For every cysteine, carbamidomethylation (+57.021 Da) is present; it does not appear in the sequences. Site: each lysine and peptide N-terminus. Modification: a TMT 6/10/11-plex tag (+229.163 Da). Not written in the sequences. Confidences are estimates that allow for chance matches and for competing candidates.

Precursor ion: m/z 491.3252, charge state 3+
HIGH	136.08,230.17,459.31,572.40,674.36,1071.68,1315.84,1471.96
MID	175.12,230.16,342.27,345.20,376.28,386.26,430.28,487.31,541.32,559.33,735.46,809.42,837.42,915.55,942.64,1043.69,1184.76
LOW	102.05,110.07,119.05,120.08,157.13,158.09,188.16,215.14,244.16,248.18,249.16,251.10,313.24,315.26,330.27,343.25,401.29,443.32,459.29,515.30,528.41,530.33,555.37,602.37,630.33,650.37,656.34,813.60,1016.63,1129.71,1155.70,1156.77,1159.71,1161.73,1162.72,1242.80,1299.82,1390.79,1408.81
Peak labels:
- y1, 175.12
- y3, 401.29
- y4, 530.33
- y6, 1016.63
- y7, 1129.71
- b1, 343.25
- b3, 813.60
- b4, 942.64
- b5, 1071.68
- b6, 1184.76
- y1-NH3, 158.09
- a1, 315.26
- a5, 1043.69
- a6, 1156.77
- precursor, 1471.96
- E immonium, 102.05
- tag ion, 230.17
Candidate sequences:
- LIKEELIR (highly likely)
- LLKEELLR (less likely)
Elemental formula: C62[13C]8H124N14[15N]2O17 | Intensity explained: 29% | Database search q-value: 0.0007 | Precursor neutral mass: 1470.954 Da

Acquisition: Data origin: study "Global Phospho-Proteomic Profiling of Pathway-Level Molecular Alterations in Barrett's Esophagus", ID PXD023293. Sampled organism(s): Homo sapiens. The protease here was trypsin. Data were collected on Q Exactive HF-X. The software merged each recognised isotope cluster into one peak at charge 1.